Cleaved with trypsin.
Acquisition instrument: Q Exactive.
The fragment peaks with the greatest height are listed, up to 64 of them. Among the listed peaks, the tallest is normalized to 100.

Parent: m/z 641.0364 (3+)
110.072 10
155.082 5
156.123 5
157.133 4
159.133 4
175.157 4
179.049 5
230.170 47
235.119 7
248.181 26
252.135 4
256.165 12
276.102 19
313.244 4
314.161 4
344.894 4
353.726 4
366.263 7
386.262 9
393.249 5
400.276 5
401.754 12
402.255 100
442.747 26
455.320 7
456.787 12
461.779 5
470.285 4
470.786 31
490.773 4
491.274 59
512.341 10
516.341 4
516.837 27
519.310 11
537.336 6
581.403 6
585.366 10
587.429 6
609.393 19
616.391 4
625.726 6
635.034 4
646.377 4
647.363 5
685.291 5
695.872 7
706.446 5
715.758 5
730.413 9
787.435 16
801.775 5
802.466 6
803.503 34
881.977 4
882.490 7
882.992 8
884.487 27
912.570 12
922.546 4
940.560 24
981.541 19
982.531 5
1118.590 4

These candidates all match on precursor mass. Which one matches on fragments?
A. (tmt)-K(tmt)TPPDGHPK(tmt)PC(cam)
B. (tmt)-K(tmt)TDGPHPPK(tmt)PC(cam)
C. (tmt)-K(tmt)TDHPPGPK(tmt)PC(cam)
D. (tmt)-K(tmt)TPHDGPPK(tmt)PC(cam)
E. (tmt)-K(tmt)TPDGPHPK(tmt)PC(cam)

C.

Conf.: confident, 99%
Peak identities: 402.255 b3++ | 491.274 y7++ | 230.170 tag ion | 803.503 b3+ | 470.786 b4++ | 884.487 y6+ | 442.747 y6++ | 940.560 b4+ | 609.393 internal-PGPK(tmt) | 981.541 y7+ | 276.102 y2+ | 787.435 y5+ | 912.570 a4+ | 519.310 b5++ | 110.072 imm H | 512.341 internal-GPK(tmt) | 730.413 y4+ | 235.119 internal-HP | 455.320 internal-PK(tmt) | 587.429 b1+ | 461.779 b4-H2O++ | 179.049 y1+ | 706.446 internal-PPGPK(tmt) | 155.082 internal-PG | 393.249 b3-H2O++ | 1118.590 y8+ | 635.034 parent-H2O+++ | 252.135 internal-PPG | 922.546 b4-H2O+